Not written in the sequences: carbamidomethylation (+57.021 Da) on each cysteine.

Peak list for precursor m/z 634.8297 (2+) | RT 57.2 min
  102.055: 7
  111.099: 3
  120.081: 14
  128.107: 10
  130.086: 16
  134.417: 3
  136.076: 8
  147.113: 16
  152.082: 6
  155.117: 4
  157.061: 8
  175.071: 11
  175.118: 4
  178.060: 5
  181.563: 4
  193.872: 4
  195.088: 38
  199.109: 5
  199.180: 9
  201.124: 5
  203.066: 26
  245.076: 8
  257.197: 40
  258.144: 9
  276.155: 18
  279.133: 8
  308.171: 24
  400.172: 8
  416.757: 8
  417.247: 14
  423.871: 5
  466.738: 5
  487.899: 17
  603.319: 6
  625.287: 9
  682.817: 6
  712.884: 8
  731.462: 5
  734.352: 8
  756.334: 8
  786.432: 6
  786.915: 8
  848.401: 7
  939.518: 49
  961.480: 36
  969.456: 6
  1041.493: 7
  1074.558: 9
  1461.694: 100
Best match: GHILNMGIGGSGR, 99%
Calculated monoisotopic mass: 1267.6455 Da; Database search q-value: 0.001; Precursor neutral mass: 1267.645 Da
Matched peaks: b2 at 195.088; y10 at 961.480; b3 at 308.171; y11 at 1074.558; y8 at 734.352; y9 at 848.401; y7 at 603.319; b10-H2O²⁺ at 466.738; y1 at 175.118

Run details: Sample organism: Drosophila melanogaster. The sample: strain: w1118; material: sperm from seminal vesicles; time: 7 days old; medium: cornmeal medium. Peptides were produced with trypsin as the protease. The data come from Q Exactive.